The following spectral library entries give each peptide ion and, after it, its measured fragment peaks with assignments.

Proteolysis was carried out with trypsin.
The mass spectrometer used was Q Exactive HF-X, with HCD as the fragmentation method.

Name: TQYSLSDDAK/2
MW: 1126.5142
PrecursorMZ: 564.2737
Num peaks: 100
101.073 5 Imm-Q
104.055 2
110.073 4
119.083 63
120.082 3
129.068 1
129.104 18 y1-H2O
130.088 5 y1-NH3
133.088 2
136.066 2
136.078 15 Imm-Y
140.073 2
147.115 11 y1
155.083 2
169.064 2
173.131 3
175.122 5
178.053 6
183.115 1
185.095 2
186.090 5
187.147 6
195.079 29
200.142 3 y2-H2O
201.126 4 y2-NH3
202.121 8 a2
207.115 2
210.028 3
212.106 13 b2-H2O
213.091 6 b2-NH3
217.140 3
217.164 3
218.153 20 y2
226.123 3
230.117 90 b2
240.140 2
245.118 2
247.110 2
249.162 2
251.106 3 YS internal
288.158 2 SLS internal
300.937 7
303.181 2
315.171 2 y3-H2O
318.097 3 SDD internal
325.191 3
333.182 11 y3
346.183 2
353.220 2
360.144 9
389.135 3 SDDA internal
393.182 7 b3
400.195 2
417.172 3
417.406 3
417.464 2
418.224 4
431.184 4 y4-NH3
442.274 3
447.236 2
448.208 7 y4
462.207 2 b4-H2O
465.266 2
465.775 2
466.255 1
474.218 2
486.273 2
500.205 1
504.740 9 y9-H2O++
513.749 2 y9++
516.766 6
517.227 2
518.218 2 y5-NH3
519.274 2
525.230 4
535.243 27 y5
546.309 2
546.759 2
547.284 2
555.293 3
557.311 3
571.242 3
589.250 3
648.329 14 y6
653.415 2
681.280 5
684.362 2
717.355 2 y7-H2O
735.361 46 y7
783.412 2
836.450 2
844.444 2
851.423 2
880.415 7 y8-H2O
887.444 2
898.219 2
898.427 100 y8
898.574 2
898.634 3
1009.460 10 y9-NH3
Confidence in the match: 99%

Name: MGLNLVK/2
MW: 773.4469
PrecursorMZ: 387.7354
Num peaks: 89
104.054 100 Imm-M
106.050 1
110.073 2
116.055 3
120.082 5
129.104 13 y1-H2O
130.088 14 y1-NH3
136.078 4
143.120 3 GL-CO internal
144.050 2
147.115 23 y1
155.120 2
161.076 6 a2
171.115 3 GL internal
173.131 7
175.121 5
183.115 1
186.089 3
189.072 12 b2
196.147 6
197.131 2
200.142 3 LN-CO internal
201.126 5
224.142 3
226.158 1
228.137 10 LN internal
228.174 1 y2-H2O
242.189 1
246.184 13 y2
260.200 7
270.158 1
272.091 1
285.159 27 GLN internal
285.196 1
290.102 3
296.200 1
298.143 3
300.934 2
302.157 2 b3
307.190 2
316.152 3
327.207 5 NLV internal
339.207 1
341.223 8 LNL internal
359.269 7 y3
363.733 12
367.204 2
368.198 3
370.186 1
370.251 12
373.286 1
375.193 1
379.223 3 p-NH3++
384.229 4
385.177 4
395.270 2
398.245 27 GLNL internal
399.176 2 b4-NH3
403.187 4
416.201 3 b4
436.261 1
437.217 2
452.293 7
456.286 3 y4-NH3
460.319 6
469.319 5
473.314 12 y4
480.289 4
481.284 6
484.265 3
488.277 1
497.315 7
501.290 2 a5
512.259 2 b5-NH3
516.267 1
529.285 2 b5
531.353 1
550.305 5
575.347 9
580.353 2
586.400 12 y5
608.387 1
613.376 2
626.399 2 y6-NH3
643.422 98 y6
653.406 4
662.380 31
672.359 2
697.430 2
Confidence in the match: 99%

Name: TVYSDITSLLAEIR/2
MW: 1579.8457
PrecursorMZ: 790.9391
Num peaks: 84
100.279 3
100.391 1
101.072 3
119.050 1
120.082 1
128.109 2
129.104 2
135.294 2
136.077 44 Imm-Y
153.412 2
153.425 1
153.524 1
155.120 1
173.131 100 a2
175.121 10 y1
178.089 1
201.126 64 b2
215.143 1 IT internal
223.111 7 YS-CO internal
229.121 2 DI internal
233.096 1 YS-H2O internal
235.147 2 VY-CO internal
251.106 10 YS internal
263.143 1 VY internal
270.148 1
288.206 18 y2
300.920 4
300.965 1
312.159 1 DIT-H2O internal
316.154 2 SDI internal
319.170 4
330.170 2 DIT internal
346.182 2 b3-H2O
348.123 9 YSD-H2O internal
364.191 10 b3
366.134 27 YSD internal
399.190 4
417.252 10 y3
418.803 1
418.872 1
433.215 3 b4-H2O
449.174 2
451.223 10 b4
467.182 1
470.267 1
479.222 4 YSDI internal
488.288 23 y4
498.262 2
530.232 3
534.263 1
548.241 9 b5-H2O
552.275 1
562.259 3
566.251 8 b5
580.270 3
584.353 1 y5-NH3
599.316 1
601.374 25 y5
649.296 2
651.346 2 a6
661.327 5 b6-H2O
667.303 2
679.338 2 b6
681.880 2 y12-H2O++
682.372 1 y12-NH3++
714.460 16 y6
744.372 1
762.380 3 b7-H2O
780.391 2 b7
801.492 36 y7
831.397 1
858.522 1
884.531 1 y8-H2O
902.542 80 y8
962.500 2 b9-H2O
1015.627 25 y9
1113.636 1 y10-NH3
1130.372 1
1130.656 26 y10
1199.685 2 y11-H2O
1217.687 44 y11
1362.746 3 y12-H2O
1380.754 53 y12
1381.356 2
Confidence in the match: 99%